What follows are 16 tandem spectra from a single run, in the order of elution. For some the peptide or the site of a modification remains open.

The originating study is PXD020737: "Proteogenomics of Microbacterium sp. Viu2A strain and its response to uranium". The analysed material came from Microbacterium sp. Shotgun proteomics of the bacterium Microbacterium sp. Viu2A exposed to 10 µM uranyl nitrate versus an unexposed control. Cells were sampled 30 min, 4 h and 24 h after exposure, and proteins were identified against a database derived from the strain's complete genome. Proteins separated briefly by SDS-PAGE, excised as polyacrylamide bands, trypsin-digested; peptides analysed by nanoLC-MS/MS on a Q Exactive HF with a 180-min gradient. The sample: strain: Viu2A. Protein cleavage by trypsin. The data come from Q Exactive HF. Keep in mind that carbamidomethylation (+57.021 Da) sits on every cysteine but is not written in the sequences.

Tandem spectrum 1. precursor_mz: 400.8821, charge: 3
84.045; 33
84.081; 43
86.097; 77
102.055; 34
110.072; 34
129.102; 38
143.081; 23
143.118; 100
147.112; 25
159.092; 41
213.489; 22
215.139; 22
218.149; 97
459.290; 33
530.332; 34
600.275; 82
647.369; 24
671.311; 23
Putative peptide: ARADGEAAAAVAK (0.90)
PTMs: none
Formula: C49H85N17O18
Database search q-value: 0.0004
Assigned peaks: y1 +K (147.11); y2 +A (218.15); y5 +AAV (459.29); y6 +A (530.33); b6 (600.28); b7 +A (671.31); y1-H2O (129.10); imm E-H2O (84.05); imm K-NH3 (84.08); imm E (102.06)

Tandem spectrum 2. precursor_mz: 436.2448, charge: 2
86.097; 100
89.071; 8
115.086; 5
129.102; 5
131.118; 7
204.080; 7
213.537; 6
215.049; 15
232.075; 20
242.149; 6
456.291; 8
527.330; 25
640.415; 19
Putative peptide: ACIAAPIR (0.90)
PTMs: only the fixed ones
Formula: C37H66N12O10S
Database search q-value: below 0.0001
Assigned peaks: y4 (456.29); y5 +A (527.33); y6 +I (640.42); b2 +AC (232.08); a2 (204.08); imm L/I (86.10)

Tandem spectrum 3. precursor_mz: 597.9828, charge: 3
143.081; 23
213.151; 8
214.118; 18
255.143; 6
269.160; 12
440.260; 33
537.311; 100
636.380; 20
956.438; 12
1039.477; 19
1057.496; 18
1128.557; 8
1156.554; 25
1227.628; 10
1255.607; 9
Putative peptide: AAAAVDRDGETVVPPAPR (0.90)
PTMs: none
Formula: C76H126N24O26
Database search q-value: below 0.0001
Assigned peaks: y4 (440.26); y5 +P (537.31); y5 2+ (269.16); y6 +V (636.38); b2 +AA (143.08); b3 +A (214.12); b10 (956.44); b11 +T (1057.50); b12 +V (1156.55); y2-NH3 (255.14); b11-H2O (1039.48); a12 (1128.56)

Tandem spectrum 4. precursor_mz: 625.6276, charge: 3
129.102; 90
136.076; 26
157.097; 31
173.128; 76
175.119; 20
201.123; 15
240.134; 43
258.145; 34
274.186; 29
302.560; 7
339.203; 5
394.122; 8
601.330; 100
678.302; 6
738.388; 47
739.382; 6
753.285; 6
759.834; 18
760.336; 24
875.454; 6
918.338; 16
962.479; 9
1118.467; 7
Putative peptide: GVTVYDDYSHHPTEVR (0.99)
PTMs: none
Formula: C82H119N23O28
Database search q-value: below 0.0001
Assigned peaks: y1 +R (175.12); y2 +V (274.19); y5 +PTE (601.33); y6 +H (738.39); y7 +H (875.45); y8 +S (962.48); y11 2+ +DDY (678.30); y12 2+ +Y (759.83); b2 +GV (157.10); b3 +T (258.15); b3-H2O (240.13); b4-H2O (339.20); a2 (129.10); internal VT-CO (173.13); internal VT (201.12); internal YDD (394.12); imm Y (136.08); y12 2+ 13C (760.34)

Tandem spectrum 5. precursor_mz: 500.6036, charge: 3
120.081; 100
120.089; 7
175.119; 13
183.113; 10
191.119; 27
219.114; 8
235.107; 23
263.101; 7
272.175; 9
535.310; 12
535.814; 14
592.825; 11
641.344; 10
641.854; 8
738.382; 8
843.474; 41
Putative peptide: FAPDGTRLEGPALR (0.90)
PTMs: none
Formula: C66H106N20O20
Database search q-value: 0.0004
Assigned peaks: y1 +R (175.12); y10 2+ (535.31); y11 2+ +D (592.83); y12 2+ +P (641.34); b2 +FA (219.11); a2 (191.12); imm F (120.08); y10 2+ 13C (535.81)

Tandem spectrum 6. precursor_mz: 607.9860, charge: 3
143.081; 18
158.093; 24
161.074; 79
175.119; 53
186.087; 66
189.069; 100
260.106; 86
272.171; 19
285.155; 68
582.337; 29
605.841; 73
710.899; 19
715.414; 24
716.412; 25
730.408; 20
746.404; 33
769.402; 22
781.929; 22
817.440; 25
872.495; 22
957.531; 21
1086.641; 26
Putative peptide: GMAAAAADHVASLERPVR (0.90)
PTMs: none
Formula: C76H128N26O24S
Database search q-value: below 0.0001
Assigned peaks: y1 +R (175.12); y10 2+ (582.34); y14 2+ (746.40); y15 2+ +A (781.93); y16 2+ +A (817.44); b2 +GM (189.07); b3 +A (260.11); y1-NH3 (158.09); a2 (161.07); internal AA (143.08); internal AAAA (285.16)

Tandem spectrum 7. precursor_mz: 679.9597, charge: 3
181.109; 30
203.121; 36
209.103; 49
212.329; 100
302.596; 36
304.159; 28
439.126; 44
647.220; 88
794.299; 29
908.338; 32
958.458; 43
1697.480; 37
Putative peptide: AHCDYFNATDEEYFKK (0.90)
PTMs: only the fixed ones
Formula: C91H124N22O30S
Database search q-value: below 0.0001
Assigned peaks: y7 (958.46); b2 +AH (209.10); b5 +CDY (647.22); b6 +F (794.30); b7 +N (908.34); a2 (181.11); internal CDY (439.13)

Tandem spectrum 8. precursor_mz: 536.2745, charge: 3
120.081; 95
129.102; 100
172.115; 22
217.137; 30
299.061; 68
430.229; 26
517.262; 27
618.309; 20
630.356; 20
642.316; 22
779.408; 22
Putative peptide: DAIRGELSFTSPEGK (0.90)
PTMs: none
Formula: C69H111N19O25
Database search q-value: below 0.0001
Assigned peaks: y4 (430.23); y5 +S (517.26); y6 +T (618.31); b6 (642.32); y1-H2O (129.10); imm F (120.08)

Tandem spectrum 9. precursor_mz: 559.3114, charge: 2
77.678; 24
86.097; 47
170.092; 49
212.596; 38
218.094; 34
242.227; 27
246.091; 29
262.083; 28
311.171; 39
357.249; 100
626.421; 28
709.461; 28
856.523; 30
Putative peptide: NM[Oxidation]VMVVAPLK (0.50); NMVM[Oxidation]VVAPLK (0.40)
Assigned peaks, taking the likeliest candidate: y3 +PLK (357.25); y6 +VVA (626.42); y8 +VM (856.52); b2 +NM[Oxidation] (262.08); imm L/I (86.10)

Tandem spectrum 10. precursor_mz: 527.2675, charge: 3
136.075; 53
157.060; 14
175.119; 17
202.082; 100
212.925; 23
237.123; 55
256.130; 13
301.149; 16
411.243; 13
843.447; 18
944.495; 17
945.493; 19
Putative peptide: SNVATYTGLFDHVR (0.90)
PTMs: none
Formula: C70H106N20O22
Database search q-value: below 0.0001
Assigned peaks: y1 +R (175.12); y3 +HV (411.24); y7 (843.45); y8 +T (944.50); b2 +SN (202.08); b3 +V (301.15); imm Y (136.08); y8 13C (945.49)

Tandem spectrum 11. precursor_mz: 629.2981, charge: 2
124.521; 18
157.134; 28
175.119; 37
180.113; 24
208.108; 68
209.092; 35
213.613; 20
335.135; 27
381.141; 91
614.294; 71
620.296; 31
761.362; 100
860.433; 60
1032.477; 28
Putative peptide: QPGDVFFYER (0.99)
PTMs: none
Formula: C59H80N14O17
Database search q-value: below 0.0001
Assigned peaks: y1 +R (175.12); y4 +FYE (614.29); y5 +F (761.36); y6 +V (860.43); y8 +GD (1032.48); b2-H2O (208.11); b2-NH3 (209.09); b4-NH3 (381.14); precursor-H2O 2+ (620.30)

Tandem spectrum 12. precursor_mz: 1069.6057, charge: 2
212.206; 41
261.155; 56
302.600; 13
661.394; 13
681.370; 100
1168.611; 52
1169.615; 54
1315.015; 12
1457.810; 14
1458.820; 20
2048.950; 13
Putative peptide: RPVVNDPVYGAPIVTSLVNK (0.60)
Assigned peaks: y2 +NK (261.16); y6 (661.39); y14 (1457.81); b6 (681.37); b11 (1168.61); b11 13C (1169.62); y14 13C (1458.82)

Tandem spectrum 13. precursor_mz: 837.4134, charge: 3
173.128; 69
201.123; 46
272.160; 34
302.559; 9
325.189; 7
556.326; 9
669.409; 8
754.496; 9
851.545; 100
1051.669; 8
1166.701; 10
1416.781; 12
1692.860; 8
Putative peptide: SLAAACDEFESYDSLPGVVRPVK (0.90)
PTMs: only the fixed ones
Formula: C110H172N28O37S
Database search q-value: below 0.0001
Assigned peaks: y7 (754.50); y8 +P (851.55); y10 +SL (1051.67); y13 +SYD (1416.78); b2 +SL (201.12); b3 +A (272.16); b4-H2O (325.19); a2 (173.13)

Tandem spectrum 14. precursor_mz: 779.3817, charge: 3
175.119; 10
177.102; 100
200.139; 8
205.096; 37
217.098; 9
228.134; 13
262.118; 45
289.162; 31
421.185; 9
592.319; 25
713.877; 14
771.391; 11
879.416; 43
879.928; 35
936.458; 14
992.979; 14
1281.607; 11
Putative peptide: GFFNLTDDKDSYFVLRENR (0.90)
PTMs: none
Formula: C105H154N28O33
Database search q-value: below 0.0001
Assigned peaks: y1 +R (175.12); y2 +N (289.16); y9 2+ (592.32); y11 2+ +KD (713.88); y12 2+ +D (771.39); y14 2+ +TD (879.42); y16 2+ +NL (992.98); b2 +GF (205.10); y10-NH3 (1281.61); a2 (177.10); internal NL-CO (200.14); internal NL (228.13); internal FN (262.12)

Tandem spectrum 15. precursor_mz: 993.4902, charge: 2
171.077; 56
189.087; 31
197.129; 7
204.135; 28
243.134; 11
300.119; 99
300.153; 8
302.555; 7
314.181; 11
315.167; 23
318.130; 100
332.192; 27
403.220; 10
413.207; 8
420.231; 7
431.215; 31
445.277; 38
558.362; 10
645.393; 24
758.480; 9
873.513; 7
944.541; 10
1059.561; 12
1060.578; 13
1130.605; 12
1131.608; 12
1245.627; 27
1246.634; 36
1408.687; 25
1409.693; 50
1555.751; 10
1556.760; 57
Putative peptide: STEIFYDADADLSLIQGK (0.99)
PTMs: none
Formula: C88H136N20O32
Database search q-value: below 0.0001
Assigned peaks: y2 +GK (204.14); y3 +Q (332.19); y4 +I (445.28); y5 +L (558.36); y6 +S (645.39); y7 +L (758.48); y8 +D (873.51); y9 +A (944.54); y10 +D (1059.56); y11 +A (1130.61); y12 +D (1245.63); y13 +Y (1408.69); y14 +F (1555.75); b2 +ST (189.09); b3 +E (318.13); b4 +I (431.22); y3-H2O (314.18); y3-NH3 (315.17); b2-H2O (171.08); b3-H2O (300.12); b4-H2O (413.21); a4 (403.22); internal EI (243.13); y11 13C (1131.61); y12 13C (1246.63)

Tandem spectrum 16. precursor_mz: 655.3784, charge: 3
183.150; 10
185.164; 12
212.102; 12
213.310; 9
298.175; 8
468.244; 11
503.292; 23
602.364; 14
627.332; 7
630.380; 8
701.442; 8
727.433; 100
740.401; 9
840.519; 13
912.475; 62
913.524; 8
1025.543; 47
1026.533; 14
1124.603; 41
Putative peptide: TAVFHALGDIVIPLEQIK (0.90)
PTMs: none
Formula: C92H150N22O25
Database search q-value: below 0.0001
Assigned peaks: y5 (630.38); y6 +P (727.43); y7 +I (840.52); b6 (627.33); b7 +L (740.40); b9 +GD (912.48); b10 +I (1025.54); b11 +V (1124.60); internal PLEQ (468.24)